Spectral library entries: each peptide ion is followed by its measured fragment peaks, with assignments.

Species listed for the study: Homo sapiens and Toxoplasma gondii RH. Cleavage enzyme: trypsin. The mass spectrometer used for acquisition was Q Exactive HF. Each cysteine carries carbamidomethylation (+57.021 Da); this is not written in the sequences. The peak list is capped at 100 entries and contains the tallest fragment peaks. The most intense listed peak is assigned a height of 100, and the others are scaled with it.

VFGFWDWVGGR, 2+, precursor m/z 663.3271
1226.57[17] <y10>
1079.51[100] <y9>
1022.48[15] <y8>
875.42[48] <y7>
791.35[2]
689.34[22] <y6>
574.31[31] <y5>
557.28[1] <y5-17>
506.20[1] <int GFWD>
488.19[2] <int WDW>
423.24[1]
388.23[3] <y4>
304.17[4] <b3>
302.11[2] <int WD>
289.16[3] <y3>
247.14[3] <b2>
219.15[6] <a2>
175.12[1] <y1>
159.09[1] <Imm-W>
120.08[4] <Imm-F>
Match confidence: confident

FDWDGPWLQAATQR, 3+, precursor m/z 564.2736
973.51[37] <y8>
879.50[99]
792.48[36]
787.43[47] <y7>
778.33[70]
771.43[34]
763.42[31]
761.31[26]
711.36[23]
699.72[20]
687.32[21]
674.36[93] <y6>
657.33[33] <y6-17>
632.38[40]
618.82[14]
604.38[18]
599.35[23]
550.23[77]
546.30[100] <y5>
524.23[20]
488.25[33]
475.26[16] <y4>
453.21[9]
436.18[32]
422.24[16]
404.23[16] <y3>
399.21[7]
386.20[17]
379.24[15]
328.68[12] <y6-18(2+)>
312.17[8]
309.16[4]
302.11[5]
297.13[5]
289.19[7]
286.15[6] <y2-17>
283.15[9]
266.15[4]
263.10[4] <b2>
261.16[8]
258.15[4]
254.15[6]
253.09[4]
252.94[3]
252.11[8]
247.11[7]
245.13[6]
243.14[5]
241.08[3]
235.11[23] <a2>
233.16[8]
229.12[3]
228.13[7]
226.12[5]
219.15[2]
219.12[6]
217.13[5]
215.14[5]
213.16[3]
212.10[5]
211.32[5]
211.14[6]
207.12[2]
203.12[3]
201.12[13]
201.09[3]
197.13[10]
186.09[4]
185.17[5]
177.10[3]
175.12[23] <y1>
173.13[10]
173.09[2]
171.11[4]
170.06[4]
169.13[5]
167.08[2]
159.09[16] <Imm-W>
147.11[11]
146.06[1]
144.08[3]
143.12[7]
141.10[2]
136.08[13]
132.08[2]
129.10[19]
127.09[2]
120.08[45] <Imm-F>
119.05[1]
115.09[2]
112.09[2] <Imm-R-17>
110.07[12]
104.05[4]
102.06[4]
101.07[3] <Imm-Q>
Match confidence: confident

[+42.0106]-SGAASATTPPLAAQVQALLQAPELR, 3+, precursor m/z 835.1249
1717.98[19]
1620.94[7] <y15>
1507.86[23] <y14>
1435.83[29]
1365.79[20] <y12>
1348.76[6] <y12-17>
1237.73[33] <y11>
1138.66[48] <y10>
1121.63[7] <y10-17>
1102.64[4]
1049.53[6] <b12-18>
1010.60[28] <y9>
989.58[9]
939.56[25] <y8>
908.03[100] <y17(2+)>
899.52[8] <y17-17(2+)>
876.49[5]
859.50[4] <y16(2+)>
826.48[27] <y7>
805.46[5]
792.43[1]
787.44[1]
778.45[2]
713.39[19] <y6>
695.39[2] <y6-18>
677.40[6]
671.30[7] <b8-18>
653.29[1]
649.40[1]
585.34[14] <y5>
578.33[7] <int PPLAAQ>
570.25[7] <b7-18>
568.31[2] <y5-17>
561.30[1]
560.79[1]
552.25[1]
525.27[2]
514.30[13] <y4>
497.28[2] <y4-17>
469.21[7] <b6-18>
450.27[4] <int PPLAA>
416.18[4] <b5>
398.17[9] <b5-18>
379.24[3] <int PPLA>
329.15[10] <b4>
308.20[2] <int PPL>
288.20[3] <y2>
258.11[9] <b3>
230.11[1] <a3>
169.06[1] <b2-18>
Match confidence: confident